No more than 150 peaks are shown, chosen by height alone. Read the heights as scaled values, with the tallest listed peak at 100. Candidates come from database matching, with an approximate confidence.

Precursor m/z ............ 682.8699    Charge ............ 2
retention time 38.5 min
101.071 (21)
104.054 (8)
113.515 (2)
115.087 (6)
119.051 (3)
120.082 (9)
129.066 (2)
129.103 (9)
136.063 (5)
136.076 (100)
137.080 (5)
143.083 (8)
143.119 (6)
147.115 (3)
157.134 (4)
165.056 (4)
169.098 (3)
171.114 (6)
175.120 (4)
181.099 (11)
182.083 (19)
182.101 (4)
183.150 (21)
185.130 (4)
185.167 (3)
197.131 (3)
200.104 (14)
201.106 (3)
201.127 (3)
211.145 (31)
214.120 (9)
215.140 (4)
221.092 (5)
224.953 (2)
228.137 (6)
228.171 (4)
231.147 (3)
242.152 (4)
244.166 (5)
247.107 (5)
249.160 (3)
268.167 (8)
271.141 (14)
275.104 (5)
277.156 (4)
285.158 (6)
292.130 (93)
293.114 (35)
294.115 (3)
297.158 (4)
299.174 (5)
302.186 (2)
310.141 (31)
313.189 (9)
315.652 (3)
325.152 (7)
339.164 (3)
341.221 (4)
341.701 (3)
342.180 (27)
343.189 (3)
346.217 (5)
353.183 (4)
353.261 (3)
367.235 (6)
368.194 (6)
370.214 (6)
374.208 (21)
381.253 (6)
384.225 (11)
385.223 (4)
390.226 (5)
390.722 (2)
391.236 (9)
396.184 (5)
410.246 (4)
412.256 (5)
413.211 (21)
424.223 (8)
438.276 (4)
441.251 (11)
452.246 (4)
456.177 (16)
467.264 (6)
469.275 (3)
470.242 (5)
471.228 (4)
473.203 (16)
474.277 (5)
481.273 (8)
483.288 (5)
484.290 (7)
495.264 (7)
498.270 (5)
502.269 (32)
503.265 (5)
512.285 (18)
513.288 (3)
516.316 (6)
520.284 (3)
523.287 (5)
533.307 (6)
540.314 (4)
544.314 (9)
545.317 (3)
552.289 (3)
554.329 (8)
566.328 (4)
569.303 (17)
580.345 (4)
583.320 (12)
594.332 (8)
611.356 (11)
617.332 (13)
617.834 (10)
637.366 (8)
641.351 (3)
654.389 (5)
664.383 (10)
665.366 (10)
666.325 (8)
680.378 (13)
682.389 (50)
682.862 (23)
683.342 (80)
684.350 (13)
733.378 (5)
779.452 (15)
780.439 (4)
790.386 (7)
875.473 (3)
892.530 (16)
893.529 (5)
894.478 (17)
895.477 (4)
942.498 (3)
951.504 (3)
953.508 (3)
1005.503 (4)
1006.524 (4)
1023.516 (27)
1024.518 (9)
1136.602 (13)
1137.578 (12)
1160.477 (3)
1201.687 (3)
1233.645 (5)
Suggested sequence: AAAQAVGLPLYQY
Conf.: firm
Lower-ranked matches: none
Chemical formula: C64H97N15O18
Theoretical neutral mass: 1363.7136 Da
Mass error: +8.5 ppm
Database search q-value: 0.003
Source protein: Enolase (eno, A0A1M6C4K1)
Specificity: one end was not made by the enzyme
Annotated peaks: 182.083 y1; 310.141 y2; 473.203 y3; 143.083 b2; 214.120 b3; 342.180 b4; 413.211 b5; 512.285 b6; 569.303 b7; 779.452 b9; 892.530 b10; 292.130 y2-H2O; 293.114 y2-NH3; 456.177 y3-NH3; 666.325 y5-NH3; 1006.524 y9-NH3; 325.152 b4-NH3; 396.184 b5-NH3; 495.264 b6-NH3; 552.289 b7-NH3; 664.383 b8-H2O; 665.366 b8-NH3; 115.087 a2; 385.223 a5; 484.290 a6; 228.137 int AVG; 268.167 int GLP; 271.141 int AAQ; 299.174 int QAV; 341.221 int AVGL; 367.235 int VGLP; 374.208 int PLY; 381.253 int GLPL; 502.269 int PLYQ; 101.071 immonium Q; 136.076 immonium Y; 137.080 immonium Y M+1; 294.115 y2-NH3 M+1; 513.288 b6 M+1; 893.529 b10 M+1

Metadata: Sample from Desulfofundulus sp. TPOSR. Cleavage enzyme: trypsin. Fragmentation was carried out by HCD, with Orbitrap Exploris 480 as the instrument.